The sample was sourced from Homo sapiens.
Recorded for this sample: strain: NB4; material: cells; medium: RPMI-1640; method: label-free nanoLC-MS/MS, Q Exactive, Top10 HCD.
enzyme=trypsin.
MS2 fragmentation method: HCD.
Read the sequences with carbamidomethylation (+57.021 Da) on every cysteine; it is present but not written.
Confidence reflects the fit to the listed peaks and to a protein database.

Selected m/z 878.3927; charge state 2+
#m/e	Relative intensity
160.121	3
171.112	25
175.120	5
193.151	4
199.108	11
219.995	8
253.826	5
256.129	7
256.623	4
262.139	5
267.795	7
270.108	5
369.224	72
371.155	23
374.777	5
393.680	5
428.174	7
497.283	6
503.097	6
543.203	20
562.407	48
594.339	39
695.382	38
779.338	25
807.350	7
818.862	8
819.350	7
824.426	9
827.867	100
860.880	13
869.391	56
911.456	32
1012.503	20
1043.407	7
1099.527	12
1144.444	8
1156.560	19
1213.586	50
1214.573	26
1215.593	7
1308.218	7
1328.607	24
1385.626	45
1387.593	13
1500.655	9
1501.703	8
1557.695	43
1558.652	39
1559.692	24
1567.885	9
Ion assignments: y17++ = 827.87 | y3 = 369.22 | precursor-H2O++ = 869.39 | y12 = 1213.59 | y14 = 1385.63 | y5 = 594.34 | y6 = 695.38 | y8 = 911.46 | y16++ = 779.34 | a2 = 171.11 | y13 = 1328.61 | b4 = 371.16 | y9 = 1012.50 | b6 = 543.20 | y11 = 1156.56 | y10 = 1099.53 | b2 = 199.11 | y7 = 824.43 | y15 = 1500.66 | b13-H2O = 1144.44 | y17-H2O++ = 818.86 | y17-NH3++ = 819.35 | b3 = 256.13 | b5 = 428.17 | y4 = 497.28 | int. PGN[Deamidated] = 270.11 | y1 = 175.12
Rank 1: TPGN[Deamidated]GDGGSTSETPQPPR (very strong)
Molecular formula: C70H110N22O31; Precursor error: +0.1 ppm; Matched intensity: 69%; Protein: Mortality factor 4-like protein 1 (MORF4L1, Q9UBU8); Protein positions: 156-173; Taxon: Homo sapiens; Neutral mass: 1754.771 Da